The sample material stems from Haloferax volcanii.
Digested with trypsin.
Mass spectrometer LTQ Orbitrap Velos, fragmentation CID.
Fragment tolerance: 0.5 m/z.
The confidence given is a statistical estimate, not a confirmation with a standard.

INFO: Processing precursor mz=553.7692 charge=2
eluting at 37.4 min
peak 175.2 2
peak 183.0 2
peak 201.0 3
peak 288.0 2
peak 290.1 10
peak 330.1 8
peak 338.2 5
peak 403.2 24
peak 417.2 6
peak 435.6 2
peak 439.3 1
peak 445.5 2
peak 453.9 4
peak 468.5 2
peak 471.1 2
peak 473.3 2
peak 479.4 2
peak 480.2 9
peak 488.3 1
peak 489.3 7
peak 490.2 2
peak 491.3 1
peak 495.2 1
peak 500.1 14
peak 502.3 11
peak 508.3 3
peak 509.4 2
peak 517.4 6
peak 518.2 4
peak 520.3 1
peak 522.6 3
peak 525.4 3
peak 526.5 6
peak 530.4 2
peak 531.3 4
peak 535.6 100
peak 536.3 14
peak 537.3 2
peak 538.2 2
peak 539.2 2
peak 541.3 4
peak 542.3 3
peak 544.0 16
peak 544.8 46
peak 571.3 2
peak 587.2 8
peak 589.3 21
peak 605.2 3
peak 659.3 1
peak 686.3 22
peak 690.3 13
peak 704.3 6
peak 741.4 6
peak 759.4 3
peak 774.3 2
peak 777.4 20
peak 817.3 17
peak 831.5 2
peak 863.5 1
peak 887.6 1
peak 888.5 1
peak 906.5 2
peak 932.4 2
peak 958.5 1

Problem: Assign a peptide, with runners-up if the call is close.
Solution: [Acetyl]-SAESTSVLDR
Probability correct: 0.99
Alternatives: none in contention

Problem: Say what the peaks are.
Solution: 175.2 is y1, 290.1 is y2, 403.2 is y3, 502.3 is y4, 589.3 is y5, 690.3 is y6, 777.4 is y7, 453.9 is y8(2+), 489.3 is y9(2+), 201.0 is b2, 330.1 is b3, 417.2 is b4, 518.2 is b5, 605.2 is b6, 704.3 is b7, 817.3 is b8, 759.4 is y7-H2O, 480.2 is y9-H2O(2+), 183.0 is b2-H2O, 500.1 is b5-H2O, 587.2 is b6-H2O, 686.3 is b7-H2O, 544.8 is prec-H2O(2+)

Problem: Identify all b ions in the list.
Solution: b2, b3, b4, b5, b6, b7 and b8.

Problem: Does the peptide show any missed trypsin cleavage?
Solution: None were missed.

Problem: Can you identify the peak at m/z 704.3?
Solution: For m/z 704.3, the assignment is b7: the first 7 residues (SAESTSV), charge 1+.

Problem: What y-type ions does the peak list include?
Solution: y1, y2, y3, y4, y5, y6, y7, y8 and y9.